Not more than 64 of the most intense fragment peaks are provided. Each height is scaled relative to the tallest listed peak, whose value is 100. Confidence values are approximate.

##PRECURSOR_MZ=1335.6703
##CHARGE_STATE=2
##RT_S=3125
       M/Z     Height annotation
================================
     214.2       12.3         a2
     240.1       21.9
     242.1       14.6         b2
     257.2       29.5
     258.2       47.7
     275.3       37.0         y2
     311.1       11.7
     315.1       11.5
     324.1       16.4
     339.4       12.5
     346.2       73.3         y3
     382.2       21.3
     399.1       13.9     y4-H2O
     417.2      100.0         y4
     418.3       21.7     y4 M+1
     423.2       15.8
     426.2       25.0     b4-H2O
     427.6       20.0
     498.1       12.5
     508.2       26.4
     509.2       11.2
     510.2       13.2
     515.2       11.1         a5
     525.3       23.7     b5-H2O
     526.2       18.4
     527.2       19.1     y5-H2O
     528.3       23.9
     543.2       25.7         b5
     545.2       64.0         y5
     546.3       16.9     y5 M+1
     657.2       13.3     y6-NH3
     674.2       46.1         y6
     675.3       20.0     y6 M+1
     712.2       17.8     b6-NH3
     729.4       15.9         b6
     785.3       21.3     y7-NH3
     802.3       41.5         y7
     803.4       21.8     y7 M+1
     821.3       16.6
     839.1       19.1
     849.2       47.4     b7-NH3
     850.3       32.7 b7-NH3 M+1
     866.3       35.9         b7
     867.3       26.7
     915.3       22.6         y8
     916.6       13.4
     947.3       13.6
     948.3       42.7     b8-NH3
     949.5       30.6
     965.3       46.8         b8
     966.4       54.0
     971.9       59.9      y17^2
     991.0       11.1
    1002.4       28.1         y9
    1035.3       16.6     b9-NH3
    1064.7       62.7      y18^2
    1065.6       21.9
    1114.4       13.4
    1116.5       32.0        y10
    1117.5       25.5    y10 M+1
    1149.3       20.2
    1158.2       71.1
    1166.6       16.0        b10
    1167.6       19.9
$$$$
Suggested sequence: QLDSVWHVSNLFQNSLQEQAAQK
Chance of being right: 99%
Formula: C117H180N34O38
Precursor neutral mass: 2669.326 Da
Order taken from the database: Q1-L2, D3-V5, S9-N10, L11-Q13, Q22-K23

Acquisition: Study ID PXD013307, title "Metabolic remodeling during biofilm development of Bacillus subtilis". This one is from Bacillus subtilis subsp. subtilis NCIB 3610 = ATCC 6051 = DSM 10. Sample details: strain: NCIB 3610; material: pellicle biofilm cells; time: 32 h. The peptides result from digestion with trypsin. Fragmentation type: HCD. Fragment masses are of low resolution, good to about 0.5 m/z.